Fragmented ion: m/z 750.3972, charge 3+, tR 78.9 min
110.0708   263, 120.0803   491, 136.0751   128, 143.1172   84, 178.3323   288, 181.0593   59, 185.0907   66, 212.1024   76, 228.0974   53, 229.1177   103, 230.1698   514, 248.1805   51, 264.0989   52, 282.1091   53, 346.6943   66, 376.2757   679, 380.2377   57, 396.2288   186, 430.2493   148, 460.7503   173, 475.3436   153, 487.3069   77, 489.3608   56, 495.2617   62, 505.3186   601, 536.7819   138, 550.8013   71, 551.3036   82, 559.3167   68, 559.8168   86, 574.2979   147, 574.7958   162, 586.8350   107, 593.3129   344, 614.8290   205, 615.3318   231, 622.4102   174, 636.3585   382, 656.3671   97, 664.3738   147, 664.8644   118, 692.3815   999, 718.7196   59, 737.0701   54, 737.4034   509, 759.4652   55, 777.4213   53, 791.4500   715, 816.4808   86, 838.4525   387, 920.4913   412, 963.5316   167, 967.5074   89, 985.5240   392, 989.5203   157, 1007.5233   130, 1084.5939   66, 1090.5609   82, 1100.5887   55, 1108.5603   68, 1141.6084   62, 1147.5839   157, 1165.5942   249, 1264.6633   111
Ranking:
1. [TMT6plex]-AEYVVESTGVFTTMEK[TMT6plex]	confident
Calculated mass: 2248.1703 Da
Error: -0.2 ppm
Explained intensity: 65%
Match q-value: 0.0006
Measured neutral mass: 2248.170 Da
Specificity: one end was not made by the enzyme
Residues the ladder does not order: A1-E2
Fragment assignments:
110.0708   263 = unassigned, 120.0803   491 = Imm-F, 136.0751   128 = Imm-Y, 143.1172   84 = unassigned, 178.3323   288 = unassigned, 181.0593   59 = unassigned, 185.0907   66 = unassigned, 212.1024   76 = unassigned, 228.0974   53 = unassigned, 229.1177   103 = int. VE, 230.1698   514 = whole tag, 248.1805   51 = unassigned, 264.0989   52 = unassigned, 282.1091   53 = unassigned, 346.6943   66 = unassigned, 376.2757   679 = y1, 380.2377   57 = unassigned, 396.2288   186 = unassigned, 430.2493   148 = b2, 460.7503   173 = unassigned, 475.3436   153 = unassigned, 487.3069   77 = y2-H2O, 489.3608   56 = unassigned, 495.2617   62 = unassigned, 505.3186   601 = y2, 536.7819   138 = unassigned, 550.8013   71 = unassigned, 551.3036   82 = unassigned, 559.3167   68 = unassigned, 559.8168   86 = unassigned, 574.2979   147 = unassigned, 574.7958   162 = unassigned, 586.8350   107 = unassigned, 593.3129   344 = b3, 614.8290   205 = unassigned, 615.3318   231 = unassigned, 622.4102   174 = unassigned, 636.3585   382 = y3, 656.3671   97 = unassigned, 664.3738   147 = unassigned, 664.8644   118 = unassigned, 692.3815   999 = b4, 718.7196   59 = unassigned, 737.0701   54 = unassigned, 737.4034   509 = y4, 759.4652   55 = unassigned, 777.4213   53 = unassigned, 791.4500   715 = b5, 816.4808   86 = unassigned, 838.4525   387 = y5, 920.4913   412 = b6, 963.5316   167 = unassigned, 967.5074   89 = y6-H2O, 985.5240   392 = y6, 989.5203   157 = b7-H2O, 1007.5233   130 = b7, 1084.5939   66 = y7, 1090.5609   82 = b8-H2O, 1100.5887   55 = unassigned, 1108.5603   68 = unassigned, 1141.6084   62 = y8, 1147.5839   157 = b9-H2O, 1165.5942   249 = b9, 1264.6633   111 = b10

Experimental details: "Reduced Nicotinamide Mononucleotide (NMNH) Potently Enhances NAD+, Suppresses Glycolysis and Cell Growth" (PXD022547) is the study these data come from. Material from Homo sapiens was analysed. Protease for the digest: trypsin. Instrument: Orbitrap Fusion Lumos; fragmentation: HCD.